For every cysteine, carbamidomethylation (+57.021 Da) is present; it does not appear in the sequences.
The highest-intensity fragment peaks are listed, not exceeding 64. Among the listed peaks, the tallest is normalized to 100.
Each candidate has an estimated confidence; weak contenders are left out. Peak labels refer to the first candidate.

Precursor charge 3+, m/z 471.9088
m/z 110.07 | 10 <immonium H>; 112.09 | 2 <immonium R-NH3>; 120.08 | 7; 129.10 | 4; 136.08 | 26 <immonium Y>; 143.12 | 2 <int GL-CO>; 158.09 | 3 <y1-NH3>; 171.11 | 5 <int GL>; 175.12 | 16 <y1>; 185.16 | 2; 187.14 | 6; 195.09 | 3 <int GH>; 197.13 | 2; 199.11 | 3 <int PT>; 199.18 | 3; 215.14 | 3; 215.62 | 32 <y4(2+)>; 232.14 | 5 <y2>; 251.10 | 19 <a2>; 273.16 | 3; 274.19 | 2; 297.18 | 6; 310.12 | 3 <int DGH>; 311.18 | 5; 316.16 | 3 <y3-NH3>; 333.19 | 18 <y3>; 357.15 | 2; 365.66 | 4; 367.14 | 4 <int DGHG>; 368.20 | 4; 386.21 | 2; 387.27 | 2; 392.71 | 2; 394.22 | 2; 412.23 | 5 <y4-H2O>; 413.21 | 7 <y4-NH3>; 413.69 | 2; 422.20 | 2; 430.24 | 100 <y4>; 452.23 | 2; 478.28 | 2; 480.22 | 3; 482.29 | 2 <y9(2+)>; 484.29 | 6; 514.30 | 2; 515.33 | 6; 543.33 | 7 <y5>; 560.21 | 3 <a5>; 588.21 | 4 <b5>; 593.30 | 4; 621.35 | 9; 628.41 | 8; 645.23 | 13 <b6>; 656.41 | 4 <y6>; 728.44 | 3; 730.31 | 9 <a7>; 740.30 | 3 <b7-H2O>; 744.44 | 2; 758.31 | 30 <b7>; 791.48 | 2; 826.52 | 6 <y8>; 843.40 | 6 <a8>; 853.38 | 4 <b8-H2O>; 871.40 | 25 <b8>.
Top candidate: DYDGHGLLIPTGR (0.99)
Modified residues: none; Monoisotopic mass: 1412.7048 Da; Explained intensity: 77%; Cleavages seen: 9 of 12; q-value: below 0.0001; Protein: Leu/Ile/Val/Thr-binding protein putative signal peptide (FRAAL1482, Q0RQN5)
Looks chimeric with: VRLDHYLQLVR [z=3] - 274.19: y2 | 387.27: y3 | 484.29: b4 | 515.33: y4 | 621.35: b5 | 628.41: y5 | 791.48: y6

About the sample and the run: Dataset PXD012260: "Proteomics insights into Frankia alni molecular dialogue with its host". Sample source (organism): Frankia alni ACN14a. Peptides were generated by digestion with trypsin. Acquisition instrument: Q Exactive.